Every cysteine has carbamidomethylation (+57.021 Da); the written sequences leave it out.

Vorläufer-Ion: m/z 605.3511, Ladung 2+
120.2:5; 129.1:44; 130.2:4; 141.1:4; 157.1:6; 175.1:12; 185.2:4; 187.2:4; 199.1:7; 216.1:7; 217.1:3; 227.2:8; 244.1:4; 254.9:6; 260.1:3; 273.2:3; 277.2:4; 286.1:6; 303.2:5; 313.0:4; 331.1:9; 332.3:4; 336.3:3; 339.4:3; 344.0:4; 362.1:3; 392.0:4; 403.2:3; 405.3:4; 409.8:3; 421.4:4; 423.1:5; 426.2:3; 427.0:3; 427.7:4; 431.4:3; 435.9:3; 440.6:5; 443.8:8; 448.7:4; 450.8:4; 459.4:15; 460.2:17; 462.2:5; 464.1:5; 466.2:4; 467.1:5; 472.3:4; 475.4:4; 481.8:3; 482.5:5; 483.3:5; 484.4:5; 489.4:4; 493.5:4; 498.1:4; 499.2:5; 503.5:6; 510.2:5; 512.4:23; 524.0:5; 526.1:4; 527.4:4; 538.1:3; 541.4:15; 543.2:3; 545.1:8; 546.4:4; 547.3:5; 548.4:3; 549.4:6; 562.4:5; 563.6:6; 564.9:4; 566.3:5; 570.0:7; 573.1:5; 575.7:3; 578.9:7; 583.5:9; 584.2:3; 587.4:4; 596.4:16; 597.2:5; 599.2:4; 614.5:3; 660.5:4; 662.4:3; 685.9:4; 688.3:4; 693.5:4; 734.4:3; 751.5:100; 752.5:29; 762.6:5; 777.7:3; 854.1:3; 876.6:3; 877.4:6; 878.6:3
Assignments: [(751.5, "y7"), (752.5, "y7 isotope"), (512.4, "y10^2"), (596.4, "precursor-18^2"), (459.4, "b5"), (541.4, "y5"), (175.1, "y1"), (331.1, "b4"), (216.1, "a3"), (157.1, "y1-18"), (303.2, "a4"), (244.1, "b3"), (187.2, "b2")]
Peptide call: ADGSKPLPGVLR
Confidence: near certain, 99%
Molecular formula: C53H92N16O16
Calculated monoisotopic mass: 1208.6877 Da
Precursor error: -0.1 ppm
Share of listed intensity explained: 36%
Bond coverage: 6 of 11
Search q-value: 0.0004
Neutral mass: 1208.688 Da

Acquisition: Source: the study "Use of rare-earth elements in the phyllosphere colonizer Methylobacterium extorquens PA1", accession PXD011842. Species: Methylorubrum extorquens PA1. Sample conditions: strain: PA1; material: bacterial cells; setting: in planta (Arabidopsis thaliana phyllosphere). enzyme=trypsin. Measured on Orbitrap Fusion (HCD). Fragment masses are of low resolution, good to about 0.5 m/z.